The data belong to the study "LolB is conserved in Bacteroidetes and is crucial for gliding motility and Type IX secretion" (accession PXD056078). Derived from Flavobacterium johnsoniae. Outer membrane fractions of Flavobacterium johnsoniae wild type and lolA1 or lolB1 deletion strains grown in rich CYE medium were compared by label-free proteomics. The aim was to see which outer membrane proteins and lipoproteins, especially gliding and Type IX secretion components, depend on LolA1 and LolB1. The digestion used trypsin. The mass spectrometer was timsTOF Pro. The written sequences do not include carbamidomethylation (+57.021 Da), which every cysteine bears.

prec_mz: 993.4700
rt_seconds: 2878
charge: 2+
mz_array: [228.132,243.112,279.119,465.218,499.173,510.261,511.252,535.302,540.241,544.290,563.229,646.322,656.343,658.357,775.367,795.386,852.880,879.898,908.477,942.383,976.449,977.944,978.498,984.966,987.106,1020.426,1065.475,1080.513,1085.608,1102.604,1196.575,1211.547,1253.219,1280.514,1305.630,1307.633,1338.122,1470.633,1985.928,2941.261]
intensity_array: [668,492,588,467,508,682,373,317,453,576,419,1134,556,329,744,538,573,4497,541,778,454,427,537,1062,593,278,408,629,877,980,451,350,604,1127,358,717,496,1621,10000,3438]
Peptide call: INPSSFEMGDIDGLSFEK, fairly confident
Modified residues: none | Molecular formula: C87H132N20O31S | Calculated mass: 1984.9088 Da | Error: +8.4 ppm | Cleavages seen: 7 of 17 | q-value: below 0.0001 | Protein: Putative ABC transport system permease protein (SAMN05444388_101482, A0A1M6QUW8) | Protein positions: 130-147 | Neutral mass: 1984.925 Da | Order taken from the database: I1-N2, P3-F6, G9-D10, D12-L14, S15-K18
Annotated peaks: b2 (228.13), y4 (510.26), b6 (646.32), b7 (775.37), y7 (795.39), y16^2 (879.90), y8 (908.48), parent-NH3^2 (984.97), y10 (1080.51), y11 (1211.55), y13-NH3 (1470.63), parent (1985.93)